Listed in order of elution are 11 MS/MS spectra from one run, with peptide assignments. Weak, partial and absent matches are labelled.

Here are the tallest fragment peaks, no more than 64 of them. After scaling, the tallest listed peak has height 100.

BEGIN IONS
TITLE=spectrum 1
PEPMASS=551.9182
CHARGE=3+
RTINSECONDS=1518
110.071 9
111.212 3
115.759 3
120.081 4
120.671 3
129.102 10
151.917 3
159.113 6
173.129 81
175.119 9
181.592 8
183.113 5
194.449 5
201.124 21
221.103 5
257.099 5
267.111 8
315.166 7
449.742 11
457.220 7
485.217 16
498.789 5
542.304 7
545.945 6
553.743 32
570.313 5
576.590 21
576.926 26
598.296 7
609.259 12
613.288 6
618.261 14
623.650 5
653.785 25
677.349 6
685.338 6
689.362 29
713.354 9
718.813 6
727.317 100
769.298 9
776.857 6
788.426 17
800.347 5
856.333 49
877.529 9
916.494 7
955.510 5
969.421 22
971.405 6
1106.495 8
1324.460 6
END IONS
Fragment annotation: 110.071 (Imm-H); 120.081 (Imm-F); 173.129 (a2); 175.119 (y1); 183.113 (b2-H2O); 201.124 (b2); 267.111 (int. EH); 485.217 (y7++); 553.743 (y8++); 609.259 (y9-H2O++); 618.261 (y9++); 653.785 (y10++); 685.338 (b6); 718.813 (y11-NH3++); 727.317 (y11++); 769.298 (y5); 776.857 (y12++); 856.333 (y6); 969.421 (y7); 1106.495 (y8)
Proposed peptide: TVFAEHISDEC(cys)KR (0.85)
Mods: cysteinylation on C11
Bond coverage: 9 of 12
Source protein: Large ribosomal subunit protein uL3 (RPL3, P39023)
Location: 104-116

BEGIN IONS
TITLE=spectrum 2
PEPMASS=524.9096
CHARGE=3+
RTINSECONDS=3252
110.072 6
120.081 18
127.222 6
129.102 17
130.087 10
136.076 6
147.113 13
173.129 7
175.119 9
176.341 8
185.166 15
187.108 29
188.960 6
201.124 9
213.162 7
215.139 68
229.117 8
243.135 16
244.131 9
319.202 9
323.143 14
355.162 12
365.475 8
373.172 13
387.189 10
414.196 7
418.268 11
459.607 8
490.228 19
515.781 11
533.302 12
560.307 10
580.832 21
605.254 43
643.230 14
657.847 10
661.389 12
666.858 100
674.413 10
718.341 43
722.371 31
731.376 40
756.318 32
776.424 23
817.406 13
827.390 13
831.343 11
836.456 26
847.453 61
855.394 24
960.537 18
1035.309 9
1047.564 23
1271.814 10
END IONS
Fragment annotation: 136.076 (Imm-Y); 175.119 (y1); 490.228 (y4); 605.254 (y5); 643.230 (b4); 718.341 (y6); 756.318 (b5); 817.406 (y7); 827.390 (a6); 855.394 (b6)
Proposed peptide: RC(cys)TYLVLDEADR (0.85)
Mods: cysteinylation on C2
Bond coverage: 6 of 11
Source protein: Probable ATP-dependent RNA helicase DDX17 (DDX17, Q92841)
Location: 318-329

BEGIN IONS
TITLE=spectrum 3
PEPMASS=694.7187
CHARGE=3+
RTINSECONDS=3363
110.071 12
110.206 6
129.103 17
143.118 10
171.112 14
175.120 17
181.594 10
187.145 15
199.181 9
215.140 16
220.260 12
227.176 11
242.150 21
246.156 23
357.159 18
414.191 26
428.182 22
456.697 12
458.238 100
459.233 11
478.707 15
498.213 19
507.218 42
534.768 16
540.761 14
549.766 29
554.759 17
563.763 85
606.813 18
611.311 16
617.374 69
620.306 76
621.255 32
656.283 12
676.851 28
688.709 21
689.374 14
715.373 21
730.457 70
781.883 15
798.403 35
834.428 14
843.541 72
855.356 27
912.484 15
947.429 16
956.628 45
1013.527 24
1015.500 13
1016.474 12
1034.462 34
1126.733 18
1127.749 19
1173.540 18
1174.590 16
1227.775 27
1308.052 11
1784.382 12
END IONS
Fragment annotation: 110.071 (Imm-H); 143.118 (int. GL-CO); 171.112 (int. GL); 175.120 (y1); 199.181 (int. LL-CO); 227.176 (int. LL); 428.182 (b6++); 478.707 (b7++); 498.213 (b8-H2O++); 507.218 (b8++); 554.759 (b9-H2O++); 563.763 (b9++); 617.374 (y5); 620.306 (b10++); 621.255 (b4); 676.851 (b11++); 688.709 (precursor-H2O+++); 730.457 (y6); 843.541 (y7); 855.356 (b6); 956.628 (y8); 1126.733 (y10); 1227.775 (y11)
Proposed peptide: C(cys)RIEPHTGLLLLSVQKR (0.85)
Mods: cysteinylation on C1
Bond coverage: 9 of 16
Source protein: Desmoplakin (DSP, P15924)
Location: 2190-2206

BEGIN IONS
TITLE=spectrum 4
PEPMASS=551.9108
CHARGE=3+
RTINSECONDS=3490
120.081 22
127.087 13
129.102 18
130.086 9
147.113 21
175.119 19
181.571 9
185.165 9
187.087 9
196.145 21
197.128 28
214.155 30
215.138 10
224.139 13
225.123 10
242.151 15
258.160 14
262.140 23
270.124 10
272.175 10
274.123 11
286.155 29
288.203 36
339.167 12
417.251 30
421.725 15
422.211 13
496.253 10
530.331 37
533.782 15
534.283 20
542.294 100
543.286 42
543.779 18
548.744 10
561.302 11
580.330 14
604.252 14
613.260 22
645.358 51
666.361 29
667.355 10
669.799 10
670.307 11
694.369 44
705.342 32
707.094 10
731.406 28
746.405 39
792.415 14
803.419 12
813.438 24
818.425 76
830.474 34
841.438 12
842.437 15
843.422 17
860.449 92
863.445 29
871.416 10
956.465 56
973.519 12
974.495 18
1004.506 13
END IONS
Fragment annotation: 175.119 (y1); 258.160 (y2-H2O); 422.211 (y3-NH3); 496.253 (y4); 548.744 (y9++); 604.252 (y10-H2O++); 613.260 (y10++); 666.361 (y6); 669.799 (y11++); 803.419 (y7)
Proposed peptide: EWIEC(cys)AHGIGYTR (0.40)

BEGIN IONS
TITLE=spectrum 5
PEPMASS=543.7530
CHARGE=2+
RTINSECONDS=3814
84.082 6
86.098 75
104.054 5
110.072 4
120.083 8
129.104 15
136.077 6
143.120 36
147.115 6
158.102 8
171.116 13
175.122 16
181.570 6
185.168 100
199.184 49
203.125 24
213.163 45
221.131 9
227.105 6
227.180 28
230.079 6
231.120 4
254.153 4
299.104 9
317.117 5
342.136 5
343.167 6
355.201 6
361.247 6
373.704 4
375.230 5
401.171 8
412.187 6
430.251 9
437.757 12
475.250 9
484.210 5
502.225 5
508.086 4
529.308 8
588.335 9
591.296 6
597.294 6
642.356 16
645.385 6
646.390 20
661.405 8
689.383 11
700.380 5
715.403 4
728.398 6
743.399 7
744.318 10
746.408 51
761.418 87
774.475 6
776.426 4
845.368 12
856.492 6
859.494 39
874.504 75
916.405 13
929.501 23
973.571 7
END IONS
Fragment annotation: 84.082 (Imm-K-NH3); 86.098 (Imm-L/I); 120.083 (Imm-F); 129.104 (y1-H2O); 143.120 (a2); 147.115 (y1); 171.116 (b2); 375.230 (y3); 744.318 (y5); 845.368 (y6); 916.405 (y7)
Proposed peptide: GLATFC(cys)LDK (0.75)

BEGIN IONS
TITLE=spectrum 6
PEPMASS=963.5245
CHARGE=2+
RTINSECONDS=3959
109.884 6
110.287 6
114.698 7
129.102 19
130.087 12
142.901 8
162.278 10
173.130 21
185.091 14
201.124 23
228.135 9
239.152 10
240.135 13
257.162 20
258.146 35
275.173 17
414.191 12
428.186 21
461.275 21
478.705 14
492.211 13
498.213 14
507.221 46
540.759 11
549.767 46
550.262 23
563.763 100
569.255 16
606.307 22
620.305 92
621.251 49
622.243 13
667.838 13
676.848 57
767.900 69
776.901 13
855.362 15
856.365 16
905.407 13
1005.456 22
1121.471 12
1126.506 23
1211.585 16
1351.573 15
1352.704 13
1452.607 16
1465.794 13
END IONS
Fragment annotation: 129.102 (y1-H2O); 130.087 (y1-NH3); 173.130 (int. LS-CO); 201.124 (int. LS); 228.135 (int. VQ); 257.162 (y2-H2O); 258.146 (y2-NH3); 275.173 (y2); 461.275 (y4); 492.211 (b3); 498.213 (b8-H2O++); 507.221 (b8++); 563.763 (b9++); 620.305 (b10++); 621.251 (b4); 667.838 (b11-H2O++); 676.848 (b11++); 767.900 (b13-H2O++); 776.901 (b13++); 855.362 (b6); 856.365 (b6 13C); 1126.506 (b9); 1352.704 (b11); 1465.794 (b12)
Proposed peptide: C(cys)RIEPHTGLLLLSVQK (0.85)
Mods: cysteinylation on C1
Bond coverage: 10 of 15
Source protein: Desmoplakin (DSP, P15924)
Location: 2190-2205

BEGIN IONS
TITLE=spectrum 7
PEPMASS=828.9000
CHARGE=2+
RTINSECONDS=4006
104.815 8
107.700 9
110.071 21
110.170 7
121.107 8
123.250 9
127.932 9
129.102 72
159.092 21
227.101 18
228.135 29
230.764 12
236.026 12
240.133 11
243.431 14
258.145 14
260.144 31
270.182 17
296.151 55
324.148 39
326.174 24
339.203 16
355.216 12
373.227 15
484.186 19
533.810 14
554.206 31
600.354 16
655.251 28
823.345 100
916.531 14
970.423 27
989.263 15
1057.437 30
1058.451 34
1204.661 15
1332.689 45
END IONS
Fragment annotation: 129.102 (y1-H2O); 258.145 (y2-NH3); 260.144 (b2); 355.216 (b3-H2O); 373.227 (b3); 554.206 (y4); 600.354 (b5); 655.251 (y5); 823.345 (y7); 970.423 (y8); 1057.437 (y9)
Proposed peptide: MKLNISFPATGC(cys)QK (0.85)
Mods: cysteinylation on C12
Bond coverage: 7 of 13
Source protein: Small ribosomal subunit protein eS6 (RPS6, P62753)
Location: 1-14

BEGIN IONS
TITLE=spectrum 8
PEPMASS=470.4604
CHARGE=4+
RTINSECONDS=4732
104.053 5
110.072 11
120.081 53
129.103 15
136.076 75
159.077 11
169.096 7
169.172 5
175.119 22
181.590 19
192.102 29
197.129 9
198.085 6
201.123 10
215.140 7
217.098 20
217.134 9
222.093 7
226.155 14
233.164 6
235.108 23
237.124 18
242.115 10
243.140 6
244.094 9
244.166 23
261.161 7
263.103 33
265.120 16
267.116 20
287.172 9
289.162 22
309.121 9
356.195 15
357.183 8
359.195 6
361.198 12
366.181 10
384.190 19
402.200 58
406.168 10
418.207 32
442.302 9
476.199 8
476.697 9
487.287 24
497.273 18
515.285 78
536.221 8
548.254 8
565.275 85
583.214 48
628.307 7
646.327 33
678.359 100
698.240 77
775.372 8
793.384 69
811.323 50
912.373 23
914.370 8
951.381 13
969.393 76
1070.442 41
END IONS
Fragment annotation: 104.053 (Imm-M); 136.076 (Imm-Y); 159.077 (int. GT); 169.096 (b2-NH3); 175.119 (y1); 197.129 (int. TL-H2O); 215.140 (int. TL); 237.124 (int. YT-CO); 265.120 (int. YT); 287.172 (b3); 361.198 (y2); 384.190 (b4-H2O); 402.200 (b4); 406.168 (y5++); 476.199 (y7-H2O++); 476.697 (y7-H2O++ 13C); 487.287 (a5); 497.273 (b5-H2O); 515.285 (b5); 583.214 (y3); 628.307 (b6-H2O); 646.327 (b6); 698.240 (y4); 811.323 (y5); 912.373 (y6); 951.381 (y7-H2O); 969.393 (y7); 1070.442 (y8)
Proposed peptide: KGTDIMYTGTLDC(cys)WR (0.90)
Mods: cysteinylation on C13
Bond coverage: 12 of 14
Source protein: ADP/ATP translocase 2 (SLC25A5, P05141)
Location: 245-259

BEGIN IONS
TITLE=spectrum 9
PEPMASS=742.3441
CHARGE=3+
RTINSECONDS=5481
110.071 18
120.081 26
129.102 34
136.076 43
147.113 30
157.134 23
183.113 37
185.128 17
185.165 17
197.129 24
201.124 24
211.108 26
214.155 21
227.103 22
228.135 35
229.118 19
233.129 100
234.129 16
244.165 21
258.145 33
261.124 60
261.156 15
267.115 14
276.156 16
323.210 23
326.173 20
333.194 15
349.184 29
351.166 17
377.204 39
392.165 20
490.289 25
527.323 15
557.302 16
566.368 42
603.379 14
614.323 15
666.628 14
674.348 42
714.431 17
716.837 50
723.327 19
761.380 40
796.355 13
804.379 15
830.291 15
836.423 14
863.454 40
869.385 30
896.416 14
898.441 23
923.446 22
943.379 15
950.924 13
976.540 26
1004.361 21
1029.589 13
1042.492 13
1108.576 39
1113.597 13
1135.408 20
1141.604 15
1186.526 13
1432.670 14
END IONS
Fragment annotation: 110.071 (Imm-H); 129.102 (y1-H2O); 136.076 (Imm-Y); 147.113 (y1); 211.108 (b2-NH3); 228.135 (b2); 258.145 (y2-H2O); 276.156 (y2); 377.204 (y3); 392.165 (int. PYM); 490.289 (y4); 557.302 (y9++); 603.379 (y5); 716.837 (y11++); 863.454 (y7); 869.385 (y14++); 950.924 (y15++); 976.540 (y8); 1113.597 (y9); 1432.670 (y11)
Proposed peptide: INPYMSSPC(cys)HIEMILTEK (0.90)
Mods: cysteinylation on C9
Bond coverage: 12 of 17
Source protein: Large ribosomal subunit protein uL22 (RPL17, P18621)
Location: 136-153

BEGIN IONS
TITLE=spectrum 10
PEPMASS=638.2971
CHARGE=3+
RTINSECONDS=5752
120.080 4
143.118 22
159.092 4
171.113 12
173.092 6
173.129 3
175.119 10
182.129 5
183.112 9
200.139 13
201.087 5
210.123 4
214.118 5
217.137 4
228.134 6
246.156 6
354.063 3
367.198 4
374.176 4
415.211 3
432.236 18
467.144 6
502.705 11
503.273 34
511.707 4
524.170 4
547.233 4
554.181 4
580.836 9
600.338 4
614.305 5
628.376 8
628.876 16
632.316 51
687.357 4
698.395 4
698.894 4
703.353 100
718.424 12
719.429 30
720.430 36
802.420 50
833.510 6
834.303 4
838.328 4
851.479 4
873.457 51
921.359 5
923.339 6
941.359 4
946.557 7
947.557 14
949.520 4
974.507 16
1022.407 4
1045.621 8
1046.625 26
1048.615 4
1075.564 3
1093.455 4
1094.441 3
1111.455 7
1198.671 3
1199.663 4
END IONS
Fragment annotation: 143.118 (a2); 159.092 (Imm-W); 171.113 (b2); 173.092 (int. TA); 175.119 (y1); 201.087 (int. AE); 246.156 (y2); 354.063 (int. C(cys)M); 415.211 (y3-NH3); 432.236 (y3); 467.144 (int. C(cys)ML); 503.273 (y4); 524.170 (b4); 554.181 (int. C(cys)MLS); 614.305 (y5-H2O); 632.316 (y5); 703.353 (y6); 802.420 (y7); 838.328 (b7); 873.457 (y8); 921.359 (b8-H2O); 974.507 (y9); 1022.407 (b9-H2O); 1075.564 (y10); 1093.455 (b10-H2O); 1094.441 (b10-NH3); 1111.455 (b10)
Proposed peptide: AVC(cys)MLSNTTAVAEAWAR (0.85)
Mods: cysteinylation on C3
Bond coverage: 12 of 16
Source protein: Tubulin alpha-1C chain (TUBA1C, Q9BQE3)
Location: 374-390

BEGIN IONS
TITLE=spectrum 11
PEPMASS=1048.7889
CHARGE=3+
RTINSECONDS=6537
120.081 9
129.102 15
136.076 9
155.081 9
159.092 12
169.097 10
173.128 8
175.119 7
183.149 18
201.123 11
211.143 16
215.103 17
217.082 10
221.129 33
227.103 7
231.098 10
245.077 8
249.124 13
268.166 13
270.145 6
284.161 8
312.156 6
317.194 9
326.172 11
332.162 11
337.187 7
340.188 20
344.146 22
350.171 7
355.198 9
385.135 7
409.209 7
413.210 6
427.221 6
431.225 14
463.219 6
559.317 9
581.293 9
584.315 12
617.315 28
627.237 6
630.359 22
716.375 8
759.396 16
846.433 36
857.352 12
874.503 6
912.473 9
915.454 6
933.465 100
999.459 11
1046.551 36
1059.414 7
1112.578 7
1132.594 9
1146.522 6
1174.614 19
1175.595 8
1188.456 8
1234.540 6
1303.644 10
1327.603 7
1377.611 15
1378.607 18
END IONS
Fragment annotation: 120.081 (Imm-F); 136.076 (Imm-Y); 175.119 (y1); 215.103 (b2); 317.194 (y3); 344.146 (b3); 559.317 (y5); 627.237 (int. PLC(cys)GH); 630.359 (y6); 759.396 (y7); 846.433 (y8); 915.454 (y9-H2O); 933.465 (y9); 1046.551 (y10); 1174.614 (y11); 1303.644 (y12)
Proposed peptide: VDEFPLC(cys)GHMVSDEYEQLSSEALEAAR (0.75)

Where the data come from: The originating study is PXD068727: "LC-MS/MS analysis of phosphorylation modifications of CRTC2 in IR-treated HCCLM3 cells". The biological material was derived from Homo sapiens. Sample details: strain: HCCLM3; material: cells; treatment: ionizing irradiation; extract: CRTC2 pull-down, tryptic digest. Digestion protease: trypsin. Instrument: Orbitrap Eclipse (fragmentation by HCD).